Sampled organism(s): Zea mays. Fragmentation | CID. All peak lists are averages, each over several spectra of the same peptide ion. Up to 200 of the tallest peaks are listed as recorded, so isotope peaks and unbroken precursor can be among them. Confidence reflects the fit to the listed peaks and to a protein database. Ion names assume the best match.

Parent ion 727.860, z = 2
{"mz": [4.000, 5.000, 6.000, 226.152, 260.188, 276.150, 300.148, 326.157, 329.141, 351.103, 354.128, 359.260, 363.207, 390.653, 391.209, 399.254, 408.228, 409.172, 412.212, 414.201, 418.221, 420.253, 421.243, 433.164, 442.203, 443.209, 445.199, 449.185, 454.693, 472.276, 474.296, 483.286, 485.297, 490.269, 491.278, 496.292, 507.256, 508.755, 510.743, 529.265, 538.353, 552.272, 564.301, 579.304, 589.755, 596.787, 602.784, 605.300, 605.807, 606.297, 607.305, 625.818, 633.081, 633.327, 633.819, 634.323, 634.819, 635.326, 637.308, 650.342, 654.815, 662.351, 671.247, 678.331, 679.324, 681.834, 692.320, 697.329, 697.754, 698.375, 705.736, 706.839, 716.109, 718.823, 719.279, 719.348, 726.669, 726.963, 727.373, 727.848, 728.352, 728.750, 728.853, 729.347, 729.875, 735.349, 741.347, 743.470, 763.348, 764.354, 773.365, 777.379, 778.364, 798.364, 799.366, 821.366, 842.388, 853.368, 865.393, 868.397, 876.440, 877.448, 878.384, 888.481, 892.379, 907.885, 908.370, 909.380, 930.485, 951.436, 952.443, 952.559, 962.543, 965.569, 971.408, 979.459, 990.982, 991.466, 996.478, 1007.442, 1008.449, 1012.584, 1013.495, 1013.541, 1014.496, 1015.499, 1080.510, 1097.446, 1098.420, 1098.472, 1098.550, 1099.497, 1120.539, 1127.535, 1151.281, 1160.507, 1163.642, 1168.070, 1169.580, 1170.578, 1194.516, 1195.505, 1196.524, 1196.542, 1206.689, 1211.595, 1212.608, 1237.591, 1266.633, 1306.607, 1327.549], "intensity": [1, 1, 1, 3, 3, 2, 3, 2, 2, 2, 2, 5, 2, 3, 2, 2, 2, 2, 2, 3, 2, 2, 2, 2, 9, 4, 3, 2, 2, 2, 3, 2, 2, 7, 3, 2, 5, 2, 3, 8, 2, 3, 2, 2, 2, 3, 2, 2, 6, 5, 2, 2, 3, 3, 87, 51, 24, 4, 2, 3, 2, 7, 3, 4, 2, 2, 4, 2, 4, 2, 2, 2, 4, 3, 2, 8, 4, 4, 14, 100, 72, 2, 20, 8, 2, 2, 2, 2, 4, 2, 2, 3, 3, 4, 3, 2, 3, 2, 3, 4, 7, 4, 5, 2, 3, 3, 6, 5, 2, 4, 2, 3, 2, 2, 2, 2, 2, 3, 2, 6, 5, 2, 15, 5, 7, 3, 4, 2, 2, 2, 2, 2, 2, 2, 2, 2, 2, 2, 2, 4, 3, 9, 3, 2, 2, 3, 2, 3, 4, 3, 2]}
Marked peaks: y2 +LK (260.188) | y3 +V (359.260) | y6 +GMD (662.351) | y7 +D (777.379) | y8 +V (876.440) | y9 +H (1013.495) | y9 2+ (507.256) | y11 +GV (1169.580) | y12 +P (1266.633) | y12 2+ (633.819) | b5 (442.203) | b7 +HV (678.331) | b12 (1195.505) | y9-NH3 (996.478) | a7 (650.342) | prec-NH3 2+ (719.348) | prec 2+ (727.848) | internal PGVH (391.209) | internal HVDG (409.172) | internal PGVHV (490.269) | internal PGVHVD (605.300) | b5 13C (443.209) | internal PGVHV 13C (491.278) | y12 2+ 13C (634.323) | y12 2+ 13C2 (634.819) | y12 2+ 13C3 (635.326) | b7 13C (679.324) | prec 2+ 13C (728.352) | prec 2+ 13C2 (728.853) | prec 2+ 13C3 (729.347) | y8 13C (877.448) | y9 13C (1014.496) | y9 13C2 (1015.499) | b12 13C (1196.524)
Proposed peptide: GMPGVHVDGMDVLK
ID confidence: 0.99
Molecular formula: C62H103N17O19S2; Intensity explained: 60%; Bond coverage: 8 of 13; Stretches of unproven order: G1-M2, G4-V5, G9-D11, L13-K14